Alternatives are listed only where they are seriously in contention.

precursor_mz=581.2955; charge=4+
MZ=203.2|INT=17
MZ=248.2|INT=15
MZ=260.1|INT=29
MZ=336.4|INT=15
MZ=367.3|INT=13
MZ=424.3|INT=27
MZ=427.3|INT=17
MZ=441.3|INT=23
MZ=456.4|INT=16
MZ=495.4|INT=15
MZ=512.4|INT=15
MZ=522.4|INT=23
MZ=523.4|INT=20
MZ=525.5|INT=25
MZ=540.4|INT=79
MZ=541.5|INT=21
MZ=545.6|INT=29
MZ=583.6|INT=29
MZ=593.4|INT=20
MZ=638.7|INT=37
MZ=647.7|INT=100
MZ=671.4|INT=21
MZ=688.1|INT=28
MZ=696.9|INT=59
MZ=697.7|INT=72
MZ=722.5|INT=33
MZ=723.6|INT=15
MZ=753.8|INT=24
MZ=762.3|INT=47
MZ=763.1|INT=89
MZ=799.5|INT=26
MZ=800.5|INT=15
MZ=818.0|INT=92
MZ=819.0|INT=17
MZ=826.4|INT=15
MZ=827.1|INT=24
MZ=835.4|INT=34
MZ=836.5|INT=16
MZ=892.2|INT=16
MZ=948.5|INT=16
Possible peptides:
- QAALGVMQMVEDTLIEHAHTK: 99%
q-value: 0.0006
From protein: Insulin-degrading enzyme (Ide, Q9JHR7)
Taxon: Mus musculus
Stretches of unproven order: Q1-G5, E11-D12, A18-H19, T20-K21
Interpreted peaks:
| m/z | ion |
|---|---|
| 647.7 | y11²⁺ |
| 540.4 | b6 |
| 696.9 | y12²⁺ |
| 762.3 | y13²⁺ |
| 835.4 | y7 |
| 722.5 | y6 |
| 688.1 | b13²⁺ or y12-H2O²⁺ |
| 424.3 | b5-NH3 |
| 799.5 | b8 |
| 525.5 | y9²⁺ |
| 441.3 | b5 |
| 522.4 | b6-H2O |
| 541.5 | b6 13C |
| 671.4 | b7 |
| 593.4 | y5 |
| 456.4 | y4 |
| 836.5 | y7 13C |
| 892.2 | y15²⁺ |
| 948.5 | y8 |
| 336.4 | b7²⁺ |
| 800.5 | b8 13C |
| 512.4 | a6 |
| 826.4 | y14²⁺ |
| 248.2 | y2 |
| 723.6 | y6 13C |
| 367.3 | b4-NH3 or y3-H2O |

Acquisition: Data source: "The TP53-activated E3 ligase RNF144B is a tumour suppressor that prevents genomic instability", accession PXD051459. This sample is of Mus musculus origin. The study asks which proteins the TP53 target E3 ubiquitin ligase RNF144B controls during suppression of transformation. Oncogene-expressing (E1A and HRas G12V) mouse embryonic fibroblasts carrying a control shRNA against Renilla luciferase or an shRNA against Rnf144b were compared by label-free steady-state proteomics in three biological replicates each. Experimental condition: material: oncogene-expressing (E1A, HRas G12V) mouse embryonic fibroblasts; genotype: control shRNA (Renilla); medium: DMEM with 10% FBS. enzyme=trypsin. Spectra were recorded on Orbitrap Eclipse using HCD fragmentation. Low-resolution MS/MS; allow 0.5 m/z on fragment masses.